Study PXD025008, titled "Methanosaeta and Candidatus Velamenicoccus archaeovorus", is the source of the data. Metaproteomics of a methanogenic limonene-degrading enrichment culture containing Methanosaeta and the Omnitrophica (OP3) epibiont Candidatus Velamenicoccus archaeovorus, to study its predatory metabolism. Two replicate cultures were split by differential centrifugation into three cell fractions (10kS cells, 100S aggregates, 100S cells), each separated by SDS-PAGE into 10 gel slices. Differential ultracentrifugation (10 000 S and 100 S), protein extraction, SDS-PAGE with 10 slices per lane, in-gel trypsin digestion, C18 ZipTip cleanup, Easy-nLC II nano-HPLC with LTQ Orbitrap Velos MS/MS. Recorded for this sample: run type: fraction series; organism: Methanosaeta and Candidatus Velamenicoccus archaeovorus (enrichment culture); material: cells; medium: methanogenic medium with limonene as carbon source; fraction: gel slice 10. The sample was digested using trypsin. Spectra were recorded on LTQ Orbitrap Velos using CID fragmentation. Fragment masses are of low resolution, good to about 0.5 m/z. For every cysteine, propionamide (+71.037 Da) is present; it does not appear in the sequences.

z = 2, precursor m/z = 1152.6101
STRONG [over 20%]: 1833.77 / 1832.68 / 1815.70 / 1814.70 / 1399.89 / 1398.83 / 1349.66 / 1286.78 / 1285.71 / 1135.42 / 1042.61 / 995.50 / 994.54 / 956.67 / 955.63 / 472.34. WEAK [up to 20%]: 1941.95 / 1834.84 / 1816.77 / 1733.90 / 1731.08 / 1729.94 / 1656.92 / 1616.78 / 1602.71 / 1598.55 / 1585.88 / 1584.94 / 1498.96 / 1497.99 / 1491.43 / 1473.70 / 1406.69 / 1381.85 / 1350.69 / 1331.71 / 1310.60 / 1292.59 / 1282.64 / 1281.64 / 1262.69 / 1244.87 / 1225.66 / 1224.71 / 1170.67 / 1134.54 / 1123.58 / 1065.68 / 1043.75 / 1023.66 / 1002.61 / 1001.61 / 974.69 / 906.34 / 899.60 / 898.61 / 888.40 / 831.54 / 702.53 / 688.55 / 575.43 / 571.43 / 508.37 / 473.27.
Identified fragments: 575.43 -> y5; 688.55 -> y6 +L; 898.61 -> y8 +PI; 955.63 -> y9 +G; 1042.61 -> y10 +S; 1170.67 -> y11 +Q; 1285.71 -> y12 +D; 1398.83 -> y13 +I; 1497.99 -> y14 +V; 1584.94 -> y15 +S; 974.69 -> y18^2 +YEA; 906.34 -> b8; 1134.54 -> b10 +ID; 1262.69 -> b11 +Q; 1349.66 -> b12 +S; 1406.69 -> b13 +G; 1616.78 -> b15 +PI; 1729.94 -> b16 +L; 1381.85 -> y13-17; 888.40 -> b8-18; 1001.61 -> b9-18; 1331.71 -> b12-18; 1941.95 -> b18-18; 899.60 -> y8+i; 956.67 -> y9+i; 1002.61 -> b9-18+i; 1043.75 -> y10+i; 1286.78 -> y12+i; 1350.69 -> b12+i; 1399.89 -> y13+i; 1498.96 -> y14+i; 1585.88 -> y15+i; 1731.08 -> b16+i
Top candidate: GWLYEASVIDQSGPILTEVVK (0.99)
Calculated monoisotopic mass: 2303.2049 Da; Bond coverage: 11 of 20; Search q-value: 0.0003